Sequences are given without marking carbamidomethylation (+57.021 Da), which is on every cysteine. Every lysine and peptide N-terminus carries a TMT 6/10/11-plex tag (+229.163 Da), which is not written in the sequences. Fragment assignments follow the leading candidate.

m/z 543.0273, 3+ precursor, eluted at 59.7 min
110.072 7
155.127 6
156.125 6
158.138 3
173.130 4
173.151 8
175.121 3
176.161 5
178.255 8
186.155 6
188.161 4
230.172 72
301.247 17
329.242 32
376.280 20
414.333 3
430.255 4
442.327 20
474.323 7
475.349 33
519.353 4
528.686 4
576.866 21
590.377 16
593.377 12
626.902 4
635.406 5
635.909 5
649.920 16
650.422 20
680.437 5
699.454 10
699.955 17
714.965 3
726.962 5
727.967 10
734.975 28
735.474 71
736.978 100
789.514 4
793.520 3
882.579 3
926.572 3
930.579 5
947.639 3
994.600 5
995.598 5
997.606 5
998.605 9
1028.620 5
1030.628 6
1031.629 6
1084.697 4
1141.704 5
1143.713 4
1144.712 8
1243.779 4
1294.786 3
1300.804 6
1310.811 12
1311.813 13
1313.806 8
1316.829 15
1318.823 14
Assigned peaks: 376.280 = y1 +K, 475.349 = y2 +V, 590.377 = y3 +D, 947.639 = y4 +K, 474.323 = y4++, 1084.697 = y5 +H, 593.377 = y6++ +T, 649.920 = y7++ +I, 329.242 = b1 +V, 442.327 = b2 +I, 680.437 = b4 +TH, 519.353 = b5++ +K, 576.866 = b6++ +D, 301.247 = a1, 414.333 = a2, 110.072 = immonium H, 230.172 = tag ion, 650.422 = y7++ isotope
Possible peptides:
1) VITHKDVK (very high, 99%)
PTMs: only the fixed ones
Monoisotopic mass: 1626.0437 Da
Precursor error: +10.0 ppm
Intensity explained: 40%
Bond coverage: 7 of 7
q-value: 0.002
Precursor neutral mass: 1626.060 Da
Stretches of unproven order: none

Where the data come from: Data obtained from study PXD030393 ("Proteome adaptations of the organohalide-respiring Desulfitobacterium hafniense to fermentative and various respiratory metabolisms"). Material from Desulfitobacterium hafniense DCB-2 was analysed. Conditions of this sample: strain: DCB-2; material: cells; extract: OFF-Gel peptide fraction; fraction: 11. Enzyme: trypsin. How were the spectra acquired? On Orbitrap Fusion Lumos, using HCD.